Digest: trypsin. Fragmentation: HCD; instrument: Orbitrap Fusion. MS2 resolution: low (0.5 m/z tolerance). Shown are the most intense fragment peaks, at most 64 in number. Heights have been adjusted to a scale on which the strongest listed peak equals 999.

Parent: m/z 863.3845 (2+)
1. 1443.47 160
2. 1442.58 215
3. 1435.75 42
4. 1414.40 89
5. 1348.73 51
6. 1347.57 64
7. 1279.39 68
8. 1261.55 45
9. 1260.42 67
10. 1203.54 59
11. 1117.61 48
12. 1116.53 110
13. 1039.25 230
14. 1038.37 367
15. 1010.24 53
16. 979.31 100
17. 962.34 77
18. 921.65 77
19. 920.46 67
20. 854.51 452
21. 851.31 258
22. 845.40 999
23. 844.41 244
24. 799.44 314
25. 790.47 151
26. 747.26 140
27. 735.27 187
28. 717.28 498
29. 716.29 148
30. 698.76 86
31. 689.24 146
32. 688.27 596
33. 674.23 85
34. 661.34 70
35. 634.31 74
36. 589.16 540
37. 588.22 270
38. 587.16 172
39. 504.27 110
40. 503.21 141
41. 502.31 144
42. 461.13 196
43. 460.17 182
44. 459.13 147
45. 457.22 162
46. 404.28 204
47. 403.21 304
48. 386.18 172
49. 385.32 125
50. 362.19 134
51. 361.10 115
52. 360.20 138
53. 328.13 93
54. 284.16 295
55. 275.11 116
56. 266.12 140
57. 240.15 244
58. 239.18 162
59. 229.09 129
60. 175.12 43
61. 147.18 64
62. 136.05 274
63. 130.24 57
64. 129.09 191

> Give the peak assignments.
* 147.18 = y1
* 284.16 = y2
* 504.27 = y4
* 688.27 = y6
* 851.31 = y7
* 979.31 = y8
* 1116.53 = y9
* 1203.54 = y10
* 1260.42 = y11
* 1347.57 = y12
* 674.23 = y12++
* 799.44 = y14++
* 747.26 = b8
* 1038.37 = b10
* 1279.39 = b13
* 1442.58 = b14
* 266.12 = y2-H2O
* 962.34 = y8-NH3
* 275.11 = b3-NH3
* 129.09 = b2 or y1-H2O
* 790.47 = b15++ or y14-H2O++
* 854.51 = precursor-H2O++
* 136.05 = imm Y
* 689.24 = y6 M+1
* 1039.25 = b10 M+1
* 1117.61 = y9 M+1
* 1348.73 = y12 M+1
* 1443.47 = b14 M+1

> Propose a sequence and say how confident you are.
#1 AGYSSGSHQYPSGYHK - confident